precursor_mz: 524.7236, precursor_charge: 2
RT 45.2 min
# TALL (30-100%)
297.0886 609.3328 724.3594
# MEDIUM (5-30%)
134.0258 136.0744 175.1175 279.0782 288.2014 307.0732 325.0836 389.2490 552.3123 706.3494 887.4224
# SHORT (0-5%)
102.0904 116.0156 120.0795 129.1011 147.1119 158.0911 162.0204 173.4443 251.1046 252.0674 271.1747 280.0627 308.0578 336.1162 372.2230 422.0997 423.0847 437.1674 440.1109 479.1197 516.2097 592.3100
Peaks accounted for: 175.1175 [y1 +R], 288.2014 [y2 +L], 389.2490 [y3 +T], 552.3123 [y4 +Y], 609.3328 [y5 +G], 724.3594 [y6 +D], 887.4224 [y7 +Y], 325.0836 [b2 +C[Carboxymethyl]Y], 440.1109 [b3 +D], 158.0911 [y1-17], 271.1747 [y2-17], 372.2230 [y3-17], 592.3100 [y5-17], 706.3494 [y6-18], 307.0732 [b2-18], 422.0997 [b3-18], 479.1197 [b4-18], 134.0258 [a1], 297.0886 [a2], 516.2097 [precursor-17^2+], 336.1162 [YDG internal], 437.1674 [DGYT internal], 136.0744 [Y immonium]
Best candidate: C[Carboxymethyl]YDGYTLR
Estimated probability: 99%
Molecular formula: C45H65N11O16S
Monoisotopic mass: 1047.4331 Da
Error: -0.5 ppm
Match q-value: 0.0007
From protein: Complement factor B (CFB, P00751)

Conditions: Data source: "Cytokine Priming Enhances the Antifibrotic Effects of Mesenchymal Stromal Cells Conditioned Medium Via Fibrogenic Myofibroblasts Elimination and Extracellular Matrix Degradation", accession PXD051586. Sampled organism(s): Homo sapiens. The sample: strain: adipose-derived mesenchymal stromal cells; material: conditioned medium; treatment: none (resting); extract: proteins retained on 3 kDa filter. Proteolysis: trypsin. Instrument used: Orbitrap Fusion.